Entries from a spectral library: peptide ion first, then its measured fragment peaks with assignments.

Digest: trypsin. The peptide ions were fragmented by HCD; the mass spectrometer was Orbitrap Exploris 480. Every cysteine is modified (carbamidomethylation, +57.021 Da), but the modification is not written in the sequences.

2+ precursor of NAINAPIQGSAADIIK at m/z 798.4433
101.071 529 (imm Q)
129.102 1105 (y1-H2O)
130.086 637 (y1-NH3)
136.075 639
147.113 1689 (y1)
158.092 2988 (a2)
183.113 748
183.148 565
186.087 6083 (b2)
201.123 943
212.102 545
228.134 1295 (int(IN))
242.150 546 (int(IQ))
244.093 589
254.149 2502
257.124 692
260.196 1110 (y2)
272.160 1522
281.160 597 (b3-H2O)
282.144 710 (b3-NH3)
299.171 5356 (b3)
325.186 603
339.201 620 (int(PIQ))
357.253 572
371.166 1492
413.213 1059 (b4)
416.285 688
422.203 549
439.230 616
467.224 1052 (b5-NH3)
484.251 2734 (b5)
553.349 665
556.818 1697 (y11^2+)
592.339 710 (y12^2+)
597.821 513
662.874 518
731.390 543
740.357 1130
741.906 542
750.411 659
774.436 2331 (y8)
780.428 509
781.420 567
853.441 763
864.444 793
885.471 768 (y9-NH3)
902.493 1526 (y9)
966.525 556
995.565 829
996.566 1246
1015.576 684 (y10)
1027.509 1420
1063.543 534
1082.596 1440
1083.596 2961
1108.542 520
1112.630 9999 (y11)
1183.660 2331 (y12)
1193.643 619
1194.630 1034
1195.607 617
1211.657 1472
1212.601 2104
1297.710 3613 (y13)
Confidence in the match: 0.99